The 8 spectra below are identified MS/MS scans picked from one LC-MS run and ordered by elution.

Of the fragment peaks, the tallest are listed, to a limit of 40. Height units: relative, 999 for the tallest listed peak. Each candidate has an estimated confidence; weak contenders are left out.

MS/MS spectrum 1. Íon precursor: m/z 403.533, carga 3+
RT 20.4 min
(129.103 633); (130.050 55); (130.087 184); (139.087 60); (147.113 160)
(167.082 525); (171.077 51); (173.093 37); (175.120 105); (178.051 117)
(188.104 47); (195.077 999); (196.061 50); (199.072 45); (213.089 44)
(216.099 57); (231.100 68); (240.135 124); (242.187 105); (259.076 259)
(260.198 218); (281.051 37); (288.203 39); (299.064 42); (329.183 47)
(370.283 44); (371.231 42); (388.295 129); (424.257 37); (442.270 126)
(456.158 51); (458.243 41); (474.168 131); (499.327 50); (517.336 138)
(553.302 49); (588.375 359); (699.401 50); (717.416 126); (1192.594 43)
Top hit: EM[+15.9949]NTEAEKLK
P(correct): 0.99
Could also be: none in contention
Fragment matches: 129.103 = y1-H2O+, 588.375 = y5+, 259.076 = b2-H2O+, 260.198 = y2+, 130.087 = y1-NH3+, 147.113 = y1+, 517.336 = y4+, 474.168 = b4-H2O+, 388.295 = y3+, 717.416 = y6+, 442.270 = int. AEKL, 242.187 = y2-H2O+, 499.327 = y4-H2O+, 699.401 = y6-H2O+, 329.183 = int. AEK, 213.089 = b2-CH4SO+, 370.283 = y3-H2O+, 371.231 = int. EKL, 458.243 = y8-NH3++

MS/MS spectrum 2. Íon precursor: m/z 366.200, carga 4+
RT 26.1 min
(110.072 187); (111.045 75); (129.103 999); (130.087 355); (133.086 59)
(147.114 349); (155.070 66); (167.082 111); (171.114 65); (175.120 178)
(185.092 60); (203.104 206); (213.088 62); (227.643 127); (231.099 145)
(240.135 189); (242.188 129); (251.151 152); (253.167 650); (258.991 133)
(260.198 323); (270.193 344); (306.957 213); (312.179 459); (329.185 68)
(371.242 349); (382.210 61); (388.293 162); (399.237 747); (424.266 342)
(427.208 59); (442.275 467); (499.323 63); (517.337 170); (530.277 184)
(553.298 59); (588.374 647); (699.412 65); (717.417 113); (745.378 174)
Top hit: LREMNTEAEKLK
P(correct): 0.99
Could also be: none in contention
Fragment matches: 129.103 = y1-H2O+, 399.237 = b3+, 253.167 = b2-NH3+, 588.374 = y5+, 130.087 = y1-NH3+, 147.114 = y1+, 371.242 = a3+, 270.193 = b2+, 260.198 = y2+, 203.104 = int. TE-CO, 530.277 = b4+, 517.337 = y4+, 388.293 = y3+, 231.099 = int. TE, 242.188 = y2-H2O+, 717.417 = y6+, 329.185 = int. AEK, 699.412 = y6-H2O+, 499.323 = y4-H2O+, 213.088 = int. TE-H2O, 382.210 = b3-NH3+

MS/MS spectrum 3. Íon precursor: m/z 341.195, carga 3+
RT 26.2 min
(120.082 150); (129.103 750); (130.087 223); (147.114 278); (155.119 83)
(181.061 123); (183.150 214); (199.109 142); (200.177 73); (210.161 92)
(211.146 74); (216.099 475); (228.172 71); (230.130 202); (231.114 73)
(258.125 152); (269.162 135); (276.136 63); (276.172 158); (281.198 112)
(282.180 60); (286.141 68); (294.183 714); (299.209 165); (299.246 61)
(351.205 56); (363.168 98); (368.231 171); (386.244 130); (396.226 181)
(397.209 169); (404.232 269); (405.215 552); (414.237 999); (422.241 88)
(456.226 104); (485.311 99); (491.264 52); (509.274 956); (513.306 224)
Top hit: KVADVSQFK
P(correct): 0.99
Could also be: none in contention
Fragment matches: 414.237 = b4+, 509.274 = y4+, 129.103 = y1-H2O+, 294.183 = y2+, 405.215 = y3-NH3+, 216.099 = int. SQ, 147.114 = y1+, 404.232 = y3-H2O+, 513.306 = b5+, 130.087 = y1-NH3+, 396.226 = b4-H2O+, 397.209 = b4-NH3+, 299.209 = b3+, 276.172 = y2-H2O+, 120.082 = immonium F, 199.109 = b4-NH3++, 386.244 = a4+, 281.198 = b3-H2O+, 485.311 = a5+, 363.168 = int. SQF, 210.161 = b2-H2O+, 422.241 = y3+, 211.146 = b2-NH3+, 200.177 = a2+, 228.172 = b2+, 286.141 = int. VAD, 276.136 = int. QF, 282.180 = b3-NH3+, 491.264 = y4-H2O+

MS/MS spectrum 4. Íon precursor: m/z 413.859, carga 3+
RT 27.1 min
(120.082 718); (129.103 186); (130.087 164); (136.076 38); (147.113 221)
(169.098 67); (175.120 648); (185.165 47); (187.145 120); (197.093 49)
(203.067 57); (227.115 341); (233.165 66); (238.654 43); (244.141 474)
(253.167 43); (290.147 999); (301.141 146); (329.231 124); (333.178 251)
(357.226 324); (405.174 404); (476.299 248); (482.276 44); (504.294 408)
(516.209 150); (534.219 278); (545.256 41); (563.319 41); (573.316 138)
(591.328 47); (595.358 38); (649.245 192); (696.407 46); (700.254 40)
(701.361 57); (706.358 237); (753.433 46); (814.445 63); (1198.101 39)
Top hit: SRLFSDEDDR
P(correct): 0.99
Could also be: none in contention
Fragment matches: 290.147 = y2+, 120.082 = immonium F, 175.120 = y1+, 244.141 = b2+, 504.294 = b4+, 405.174 = y3+, 227.115 = b2-NH3+, 357.226 = b3+, 534.219 = y4+, 476.299 = a4+, 706.358 = b6+, 649.245 = y5+, 516.209 = y4-H2O+, 573.316 = b5-H2O+, 329.231 = a3+, 203.067 = int. SD, 591.328 = b5+

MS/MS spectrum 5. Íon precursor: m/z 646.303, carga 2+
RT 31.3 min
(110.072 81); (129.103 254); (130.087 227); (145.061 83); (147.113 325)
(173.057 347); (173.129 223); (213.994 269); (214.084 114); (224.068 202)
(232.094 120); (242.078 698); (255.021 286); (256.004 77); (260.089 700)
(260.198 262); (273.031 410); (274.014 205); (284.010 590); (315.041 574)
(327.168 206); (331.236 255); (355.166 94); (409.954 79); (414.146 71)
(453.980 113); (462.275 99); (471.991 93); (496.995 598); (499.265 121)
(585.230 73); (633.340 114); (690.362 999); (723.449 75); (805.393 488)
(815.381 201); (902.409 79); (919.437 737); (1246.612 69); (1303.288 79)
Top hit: DGSLNDGGNMALK
P(correct): 0.99
Could also be: none in contention
Fragment matches: 690.362 = y7+, 919.437 = y9+, 260.089 = b3+, 242.078 = b3-H2O+, 805.393 = y8+, 173.057 = b2+, 147.113 = y1+, 260.198 = y2+, 331.236 = y3+, 129.103 = y1-H2O+, 130.087 = y1-NH3+, 232.094 = a3+, 633.340 = y6+, 462.275 = y4+, 355.166 = b4-H2O+, 145.061 = a2+, 902.409 = y9-NH3+

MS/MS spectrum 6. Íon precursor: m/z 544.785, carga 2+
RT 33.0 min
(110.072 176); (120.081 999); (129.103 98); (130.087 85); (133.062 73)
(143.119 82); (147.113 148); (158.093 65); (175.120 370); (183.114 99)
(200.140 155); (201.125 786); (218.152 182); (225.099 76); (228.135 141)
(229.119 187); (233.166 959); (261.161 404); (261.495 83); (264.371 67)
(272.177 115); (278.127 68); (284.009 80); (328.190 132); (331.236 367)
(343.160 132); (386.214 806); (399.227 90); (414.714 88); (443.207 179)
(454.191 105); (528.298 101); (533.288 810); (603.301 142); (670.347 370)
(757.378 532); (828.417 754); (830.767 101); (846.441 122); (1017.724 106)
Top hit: FLASHFPNR
P(correct): 0.99
Could also be: none in contention
Fragment matches: 120.081 = immonium F, 233.166 = a2+, 533.288 = y4+, 386.214 = y3+, 828.417 = y7+, 757.378 = y6+, 261.161 = b2+, 670.347 = y5+, 175.120 = y1+, 443.207 = int. ASHF, 110.072 = immonium H, 414.714 = y7++, 225.099 = int. SH, 158.093 = y1-NH3+

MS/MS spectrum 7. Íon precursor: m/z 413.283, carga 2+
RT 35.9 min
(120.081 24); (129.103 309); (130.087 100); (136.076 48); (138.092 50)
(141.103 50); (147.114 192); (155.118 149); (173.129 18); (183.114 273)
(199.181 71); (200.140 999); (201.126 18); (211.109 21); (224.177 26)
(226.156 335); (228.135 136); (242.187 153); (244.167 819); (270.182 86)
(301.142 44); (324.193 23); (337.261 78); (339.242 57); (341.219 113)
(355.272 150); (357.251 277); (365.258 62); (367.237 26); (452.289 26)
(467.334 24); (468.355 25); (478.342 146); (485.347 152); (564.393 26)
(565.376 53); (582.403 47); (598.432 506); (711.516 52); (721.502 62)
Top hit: NLLKLPK
P(correct): 0.99
Could also be: none in contention
Fragment matches: 200.140 = a2+, 244.167 = y2+, 598.432 = y5+, 226.156 = b4-H2O++, 129.103 = y1-H2O+, 357.251 = y3+, 147.114 = y1+, 242.187 = int. LK, 485.347 = y4+, 355.272 = int. LLK, 228.135 = b2+, 341.219 = b3+, 130.087 = y1-NH3+, 339.242 = y3-H2O+, 565.376 = b5-NH3+, 711.516 = y6+, 582.403 = b5+, 564.393 = b5-H2O+, 452.289 = b4-NH3+, 468.355 = int. LLKL, 467.334 = y4-H2O+, 324.193 = b3-NH3+, 211.109 = b2-NH3+

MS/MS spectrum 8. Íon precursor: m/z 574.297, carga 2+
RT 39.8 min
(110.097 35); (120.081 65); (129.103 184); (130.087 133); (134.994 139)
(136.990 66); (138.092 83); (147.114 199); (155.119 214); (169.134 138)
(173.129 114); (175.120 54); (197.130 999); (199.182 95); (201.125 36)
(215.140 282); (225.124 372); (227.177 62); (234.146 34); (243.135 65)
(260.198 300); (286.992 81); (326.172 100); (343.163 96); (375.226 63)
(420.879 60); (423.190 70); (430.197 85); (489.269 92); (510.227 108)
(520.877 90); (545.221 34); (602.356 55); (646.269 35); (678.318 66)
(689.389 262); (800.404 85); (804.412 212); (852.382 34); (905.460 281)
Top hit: [+42.0106]-SLTDSLNDIK
P(correct): 0.99
Could also be: none in contention
Fragment matches: 225.124 = b2-H2O+, 260.198 = y2+, 215.140 = a2+, 905.460 = y8+, 689.389 = y6+, 804.412 = y7+, 147.114 = y1+, 129.103 = y1-H2O+, 130.087 = y1-NH3+, 173.129 = int. SL-CO, 326.172 = b3-H2O+, 343.163 = int. LND, 489.269 = y4+, 430.197 = int. DSLN, 243.135 = b2+, 375.226 = y3+, 602.356 = y5+, 201.125 = int. SL

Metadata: Organism of origin: Homo sapiens. The protein sample was treated with trypsin for digestion. Fragmentation mode: HCD.